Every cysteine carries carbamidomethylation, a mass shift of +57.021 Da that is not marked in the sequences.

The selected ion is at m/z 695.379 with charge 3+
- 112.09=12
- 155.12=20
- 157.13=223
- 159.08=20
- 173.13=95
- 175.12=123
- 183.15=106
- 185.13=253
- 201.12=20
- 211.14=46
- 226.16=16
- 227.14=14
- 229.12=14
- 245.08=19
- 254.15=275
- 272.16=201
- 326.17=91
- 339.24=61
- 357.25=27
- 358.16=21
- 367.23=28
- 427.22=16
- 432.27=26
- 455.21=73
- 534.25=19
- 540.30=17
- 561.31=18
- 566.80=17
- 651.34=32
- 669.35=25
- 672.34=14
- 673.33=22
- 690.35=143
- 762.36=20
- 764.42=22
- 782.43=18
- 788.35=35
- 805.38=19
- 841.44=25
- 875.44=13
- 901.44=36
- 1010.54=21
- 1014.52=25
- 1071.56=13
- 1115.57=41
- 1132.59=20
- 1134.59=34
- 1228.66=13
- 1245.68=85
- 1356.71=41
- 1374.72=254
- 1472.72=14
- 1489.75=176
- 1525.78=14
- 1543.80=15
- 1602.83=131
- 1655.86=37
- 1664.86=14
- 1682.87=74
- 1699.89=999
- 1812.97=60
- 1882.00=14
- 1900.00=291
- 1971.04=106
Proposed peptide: LASLPLDELTLIDEETRR - 99%
Modifications: none
Share of listed intensity explained: 91%
Neutral mass: 2083.115 Da
Order not fixed by the main ion series: T10-I12, T16-R17
Annotated peaks:
1699.89,y14
1900.00,y16
254.15,b3-H2O
1374.72,y11
185.13,b2
157.13,a2
272.16,b3
1489.75,y12
690.35,y5
1602.83,y13
175.12,y1
1971.04,y17
183.15,int. LP-CO
173.13,int. SL-CO
326.17,int. PLD
1245.68,y10
1682.87,y14-NH3
455.21,int. PLDE
1812.97,y15
211.14,int. LP
1115.57,y9-NH3
1356.71,y11-H2O
901.44,y7-NH3
788.35,y6-NH3
367.23,b4-H2O
432.27,y3
1014.52,y8-NH3
669.35,int. PLDELT
841.44,y14-H2O^2
673.33,y5-NH3
358.16,int. LDE
159.08,int. AS
201.12,int. SL
1132.59,y9
245.08,int. DE
805.38,y6
561.31,y4
566.80,y9^2
1472.72,y12-NH3
1882.00,y16-H2O
672.34,y5-H2O
229.12,int. LD
1228.66,y10-NH3
112.09,immonium R-NH3

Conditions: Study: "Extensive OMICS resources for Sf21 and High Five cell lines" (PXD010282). Species listed for the study: Spodoptera frugiperda and Trichoplusia ni. Recorded for this sample: strain: Sf21; material: cells; extract: tryptic peptides, high pH reversed-phase prefractionated; method: MaxQuant Andromeda peak list, HCD FTMS. The sample was digested using trypsin. These are deconvoluted peaks, so an ion of higher charge, the precursor included, can appear at its 1+ m/z.